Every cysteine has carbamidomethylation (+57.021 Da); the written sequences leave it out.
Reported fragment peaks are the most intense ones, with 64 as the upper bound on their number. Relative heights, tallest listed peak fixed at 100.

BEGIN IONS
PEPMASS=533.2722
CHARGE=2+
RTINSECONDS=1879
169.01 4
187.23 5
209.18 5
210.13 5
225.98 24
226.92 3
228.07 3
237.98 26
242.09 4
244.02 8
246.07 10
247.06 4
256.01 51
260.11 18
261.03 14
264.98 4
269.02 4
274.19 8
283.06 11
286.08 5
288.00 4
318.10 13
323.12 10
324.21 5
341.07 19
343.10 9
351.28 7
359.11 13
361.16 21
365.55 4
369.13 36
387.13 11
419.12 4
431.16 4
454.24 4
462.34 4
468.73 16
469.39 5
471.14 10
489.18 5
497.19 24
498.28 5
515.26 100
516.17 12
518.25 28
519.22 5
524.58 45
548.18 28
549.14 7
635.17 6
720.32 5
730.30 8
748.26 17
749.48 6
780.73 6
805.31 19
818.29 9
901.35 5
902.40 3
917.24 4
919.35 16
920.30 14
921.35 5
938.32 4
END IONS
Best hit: ERFDSLGNK
Confidence: 99%
Modifications: none
Theoretical neutral mass: 1064.5251 Da
Precursor mass error: +4.5 ppm
Share of listed intensity explained: 32%
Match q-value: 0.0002
From protein: Queuine tRNA-ribosyltransferase (tgt, P0A849)
Interpreted peaks:
ion	m/z
y3	318.10
y4	431.16
y5	518.25
y5²⁺	260.11
y8²⁺	468.73
b2	286.08
b4	548.18
b5	635.17
b6	748.26
b7	805.31
b8	919.35
y2-NH3	244.02
b2-NH3	269.02
b6-H2O	730.30
b8-H2O	901.35
a6	720.32
precursor-H2O²⁺	524.58
y5 13C	519.22
b4 13C	549.14

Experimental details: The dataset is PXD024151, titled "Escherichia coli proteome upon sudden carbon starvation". Source organism: Escherichia coli. Recorded for this sample: material: cells. Protein digestion was performed with trypsin. Mass spectrometer LTQ Orbitrap Elite, fragmentation CID. Fragment tolerance: 0.5 m/z.